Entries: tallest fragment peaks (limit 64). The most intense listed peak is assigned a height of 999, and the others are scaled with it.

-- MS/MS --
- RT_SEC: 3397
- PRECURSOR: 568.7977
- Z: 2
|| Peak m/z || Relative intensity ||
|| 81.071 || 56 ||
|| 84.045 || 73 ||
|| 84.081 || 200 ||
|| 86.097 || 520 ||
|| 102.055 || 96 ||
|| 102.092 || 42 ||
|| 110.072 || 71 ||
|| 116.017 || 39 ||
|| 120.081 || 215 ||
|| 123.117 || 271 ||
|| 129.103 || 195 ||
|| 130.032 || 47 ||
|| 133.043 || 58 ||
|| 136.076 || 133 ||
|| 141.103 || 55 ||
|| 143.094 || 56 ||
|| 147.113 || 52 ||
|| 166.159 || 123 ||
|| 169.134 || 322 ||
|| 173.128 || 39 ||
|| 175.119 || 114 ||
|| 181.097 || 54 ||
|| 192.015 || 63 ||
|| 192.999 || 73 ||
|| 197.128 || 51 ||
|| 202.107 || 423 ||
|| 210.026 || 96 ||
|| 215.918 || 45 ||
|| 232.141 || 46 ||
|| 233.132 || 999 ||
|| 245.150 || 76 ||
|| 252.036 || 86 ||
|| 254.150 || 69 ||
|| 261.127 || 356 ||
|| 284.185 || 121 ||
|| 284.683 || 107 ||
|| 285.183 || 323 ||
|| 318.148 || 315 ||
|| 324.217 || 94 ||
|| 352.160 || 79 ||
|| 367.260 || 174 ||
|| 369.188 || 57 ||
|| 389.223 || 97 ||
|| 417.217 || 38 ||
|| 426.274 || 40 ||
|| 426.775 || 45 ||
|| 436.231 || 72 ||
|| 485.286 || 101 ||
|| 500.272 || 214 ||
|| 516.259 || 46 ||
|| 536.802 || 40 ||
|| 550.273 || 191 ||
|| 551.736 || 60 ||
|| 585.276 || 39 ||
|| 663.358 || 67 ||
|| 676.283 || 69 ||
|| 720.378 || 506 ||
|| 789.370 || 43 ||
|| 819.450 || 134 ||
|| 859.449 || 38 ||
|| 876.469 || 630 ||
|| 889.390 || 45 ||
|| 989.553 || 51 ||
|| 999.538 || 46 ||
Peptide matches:
1. M[Oxidation]IGVGINGFGR | 99%
Elemental formula: C49H81N15O14S; Explained intensity: 50%; Cleavages seen: 9 of 10; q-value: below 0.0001; Order not fixed by the main ion series: G8-F9
Assigned peaks:
m/z 86.097: imm. L/I
m/z 120.081: imm. F
m/z 175.119: y(1)
m/z 197.128: b(2)-CH4SO
m/z 232.141: y(2)
m/z 233.132: a(2)
m/z 254.150: b(3)-CH4SO
m/z 261.127: b(2)
m/z 318.148: b(3)
m/z 389.223: a(4)
m/z 417.217: b(4)
m/z 436.231: y(4)
m/z 536.802: p-CH4SO++
m/z 550.273: y(5)
m/z 663.358: y(6)
m/z 720.378: y(7)
m/z 819.450: y(8)
m/z 859.449: y(9)-NH3
m/z 876.469: y(9)
m/z 989.553: y(10)

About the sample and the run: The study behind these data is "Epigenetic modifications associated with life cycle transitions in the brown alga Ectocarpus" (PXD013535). Sample organism: Ectocarpus siliculosus. Sample conditions: strain: Ec32; material: histones from isolated nuclei; extract: acid-extracted histones, SDS-PAGE gel band, protease digest. Enzymatic digestion was performed using trypsin. Precursors were fragmented using HCD; instrument: Q Exactive HF-X.